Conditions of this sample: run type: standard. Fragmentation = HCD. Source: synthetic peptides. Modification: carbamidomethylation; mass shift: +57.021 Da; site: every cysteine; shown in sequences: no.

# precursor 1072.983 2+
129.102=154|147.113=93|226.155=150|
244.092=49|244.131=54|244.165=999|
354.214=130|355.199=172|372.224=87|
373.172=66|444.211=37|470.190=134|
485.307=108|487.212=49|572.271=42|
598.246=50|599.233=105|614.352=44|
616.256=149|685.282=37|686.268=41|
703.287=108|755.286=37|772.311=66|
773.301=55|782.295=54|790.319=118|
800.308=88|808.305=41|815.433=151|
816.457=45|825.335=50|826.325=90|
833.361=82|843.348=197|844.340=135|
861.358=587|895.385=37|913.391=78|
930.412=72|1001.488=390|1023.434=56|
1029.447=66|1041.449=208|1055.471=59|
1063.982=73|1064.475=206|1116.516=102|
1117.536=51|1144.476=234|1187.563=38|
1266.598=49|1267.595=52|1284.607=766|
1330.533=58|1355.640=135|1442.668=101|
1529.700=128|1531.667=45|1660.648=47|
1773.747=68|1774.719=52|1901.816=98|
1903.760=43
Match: KDENESSAPADGEGGSELQPK
Reliability: 99%
Modified residues: none; Molecular formula: C86H137N25O39; Calculated mass: 2143.9505 Da; Explained intensity: 85%; Bonds covered: 16 of 20; Observed mass: 2143.951 Da; Residues the ladder does not order: K1-D2, G12-E13, G14-S16
Ions assigned:
129.102 → y1-H2O
147.113 → y1
226.155 → y2-H2O
244.092 → internal EN
244.131 → b2
244.165 → y2
354.214 → y3-H2O
355.199 → y3-NH3
372.224 → y3
373.172 → b3
470.190 → b4-NH3
485.307 → y4
487.212 → b4
598.246 → b5-H2O
599.233 → b5-NH3
614.352 → y5
616.256 → b5
685.282 → b6-H2O
686.268 → b6-NH3
703.287 → b6
772.311 → b7-H2O
773.301 → b7-NH3
790.319 → b7
815.433 → y8
833.361 → a8
843.348 → b8-H2O
844.340 → b8-NH3
861.358 → b8
1001.488 → y10
1029.447 → b10
1063.982 → p-H2O++
1064.475 → p-NH3++
1116.516 → y11
1144.476 → b11
1187.563 → y12
1266.598 → y13-H2O
1267.595 → y13-H2O isotope
1284.607 → y13
1330.533 → b13
1355.640 → y14
1442.668 → y15
1529.700 → y16
1660.648 → b17
1773.747 → b18
1901.816 → b19